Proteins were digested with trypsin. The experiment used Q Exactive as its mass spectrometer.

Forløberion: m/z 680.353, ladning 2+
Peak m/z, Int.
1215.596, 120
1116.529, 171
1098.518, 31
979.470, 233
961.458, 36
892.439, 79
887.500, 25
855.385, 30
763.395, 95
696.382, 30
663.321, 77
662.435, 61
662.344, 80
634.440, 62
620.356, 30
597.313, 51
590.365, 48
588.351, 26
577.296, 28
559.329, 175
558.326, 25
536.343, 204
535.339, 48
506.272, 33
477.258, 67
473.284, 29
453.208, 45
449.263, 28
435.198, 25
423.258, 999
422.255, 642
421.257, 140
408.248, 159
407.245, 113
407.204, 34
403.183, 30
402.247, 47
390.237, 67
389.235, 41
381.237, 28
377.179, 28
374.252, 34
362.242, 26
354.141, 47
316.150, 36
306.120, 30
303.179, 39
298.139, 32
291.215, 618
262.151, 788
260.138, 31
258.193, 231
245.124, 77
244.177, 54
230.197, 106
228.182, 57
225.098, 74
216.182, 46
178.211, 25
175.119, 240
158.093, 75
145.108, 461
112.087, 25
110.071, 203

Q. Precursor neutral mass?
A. 1358.691 Da. Working: subtract the proton mass 1.00728 from the m/z, then multiply by 2.

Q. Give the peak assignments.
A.
ion	m/z
y1 +R	175.12
y2 +S	262.15
y3 +D	377.18
y5 +SL	577.30
y7 +VS	763.40
y8 +E	892.44
y9 +S	979.47
y10 +H	1116.53
b1 +(itraq4)-V	244.18
b2 +H	381.24
b4 +SE	597.31
b5 +V	696.38
y1-NH3	158.09
y2-NH3	245.12
y9-H2O	961.46
y10-H2O	1098.52
a1	216.18
internal SEV-H2O	298.14
internal SEV	316.15
internal HSE	354.14
internal SEVS	403.18
internal HSEV	453.21
imm. H	110.07
imm. R-NH3	112.09
intact tag	145.11

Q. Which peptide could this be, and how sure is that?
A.
#1 (itraq4)-VHSEVSSLDSR (prob. 99%)

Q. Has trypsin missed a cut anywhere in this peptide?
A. Missed sites: 0.